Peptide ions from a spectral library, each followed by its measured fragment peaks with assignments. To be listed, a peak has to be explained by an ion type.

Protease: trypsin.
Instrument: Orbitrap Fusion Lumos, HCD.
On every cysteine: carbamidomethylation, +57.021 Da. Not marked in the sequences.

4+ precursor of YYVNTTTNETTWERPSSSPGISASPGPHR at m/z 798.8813
* m/z: 136.076; Int: 78 [Imm-Y]
* m/z: 155.082; Int: 13 [internal PG]
* m/z: 159.077; Int: 8 [internal SA]
* m/z: 175.119; Int: 21 [y1]
* m/z: 185.092; Int: 10 [internal PS]
* m/z: 214.119; Int: 10 [internal VN]
* m/z: 216.098; Int: 16 [internal NT]
* m/z: 244.094; Int: 7 [internal NE]
* m/z: 282.157; Int: 24 [y5²⁺]
* m/z: 299.140; Int: 100 [a2]
* m/z: 325.673; Int: 8 [y6²⁺]
* m/z: 327.135; Int: 62 [b2]
* m/z: 409.232; Int: 9 [y3]
* m/z: 426.204; Int: 8 [b3]
* m/z: 466.253; Int: 15 [y4]
* m/z: 546.281; Int: 7 [y5-NH3]
* m/z: 563.306; Int: 86 [y5]
* m/z: 650.339; Int: 42 [y6]
* m/z: 721.376; Int: 31 [y7]
* m/z: 795.415; Int: 7 [y16²⁺]
* m/z: 808.409; Int: 67 [y8]
* m/z: 859.935; Int: 8 [y17²⁺]
* m/z: 952.975; Int: 14 [y18²⁺]
* m/z: 978.516; Int: 13 [y10]
* m/z: 1003.498; Int: 19 [y19²⁺]
* m/z: 1054.023; Int: 22 [y20²⁺]
* m/z: 1075.570; Int: 11 [y11]
* m/z: 1118.545; Int: 12 [y21²⁺]
* m/z: 1175.567; Int: 16 [y22²⁺]
* m/z: 1226.088; Int: 16 [y23²⁺]
* m/z: 1276.615; Int: 10 [y24²⁺]
* m/z: 1433.716; Int: 6 [y15]
Estimated confidence: near certain, 99%

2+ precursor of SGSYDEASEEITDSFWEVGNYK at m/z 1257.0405
* m/z: 310.177; Int: 13 [y2]
* m/z: 481.242; Int: 100 [y4]
* m/z: 510.184; Int: 14 [b5]
* m/z: 580.310; Int: 38 [y5]
* m/z: 639.226; Int: 14 [b6]
* m/z: 692.254; Int: 16 [b7-H2O]
* m/z: 709.353; Int: 40 [y6]
* m/z: 710.265; Int: 29 [b7]
* m/z: 797.295; Int: 14 [b8]
* m/z: 895.432; Int: 38 [y7]
* m/z: 908.330; Int: 16 [b9-H2O]
* m/z: 926.339; Int: 23 [b9]
* m/z: 1042.501; Int: 20 [y8]
* m/z: 1055.381; Int: 44 [b10]
* m/z: 1129.534; Int: 34 [y9]
* m/z: 1150.458; Int: 23 [b11-H2O]
* m/z: 1168.466; Int: 61 [b11]
* m/z: 1244.563; Int: 34 [y10]
* m/z: 1248.033; Int: 47 [precursor-H2O²⁺]
* m/z: 1269.514; Int: 19 [b12]
* m/z: 1345.609; Int: 98 [y11]
* m/z: 1384.542; Int: 25 [b13]
* m/z: 1458.693; Int: 42 [y12]
* m/z: 1587.734; Int: 36 [y13]
* m/z: 1716.783; Int: 16 [y14]
* m/z: 1803.811; Int: 31 [y15]
* m/z: 1874.854; Int: 13 [y16]
* m/z: 2032.833; Int: 19 [b18]
Estimated confidence: near certain, 99%